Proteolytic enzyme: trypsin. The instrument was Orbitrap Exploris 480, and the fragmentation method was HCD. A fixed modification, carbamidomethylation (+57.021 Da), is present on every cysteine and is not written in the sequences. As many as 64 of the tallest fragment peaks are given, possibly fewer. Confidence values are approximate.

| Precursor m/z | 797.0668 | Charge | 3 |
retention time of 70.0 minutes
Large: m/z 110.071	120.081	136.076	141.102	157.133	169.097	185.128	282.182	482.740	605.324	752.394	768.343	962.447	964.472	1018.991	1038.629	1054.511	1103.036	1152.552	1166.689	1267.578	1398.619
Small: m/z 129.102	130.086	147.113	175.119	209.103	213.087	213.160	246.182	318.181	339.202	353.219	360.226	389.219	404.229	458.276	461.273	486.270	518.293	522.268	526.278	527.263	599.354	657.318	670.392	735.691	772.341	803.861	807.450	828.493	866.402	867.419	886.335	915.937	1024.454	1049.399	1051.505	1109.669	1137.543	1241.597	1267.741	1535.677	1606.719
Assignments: 169.10 is internal PA; 157.13 is a(2); 141.10 is internal PA-CO; 964.47 is y(9); 962.45 is y(18)++; 1018.99 is y(19)++; 752.39 is y(7); 110.07 is immonium H; 1054.51 is y(20)++; 1267.58 is y(12); 282.18 is b(3); 1398.62 is y(13); 120.08 is immonium F; 1103.04 is y(21)++; 185.13 is b(2); 482.74 is y(9)++; 605.32 is y(6); 1152.55 is y(11); 768.34 is y(14)++; 486.27 is internal PAIGF; 129.10 is y(1)-H2O; 1051.51 is y(10); 867.42 is y(8); 518.29 is y(5); 147.11 is y(1); 1535.68 is y(14); 803.86 is y(15)++; 318.18 is internal IGF; 360.23 is y(3); 670.39 is b(7); 389.22 is internal AIGF; 339.20 is internal PAIG; 213.09 is internal PD; 735.69 is y(21)+++; 1606.72 is y(15); 599.35 is internal PAIGFI; 209.10 is internal AH; 353.22 is b(4); 246.18 is y(2); 461.27 is y(4); 130.09 is y(1)-NH3
Proposed peptide: AIPAIGFIAHMDTSPDFSGTNVK [very high, 99%]
PTMs: none; Chemical formula: C107H165N27O33S; Share of listed intensity explained: 76%; Backbone bonds with an ion: 20 of 22; Precursor neutral mass: 2388.179 Da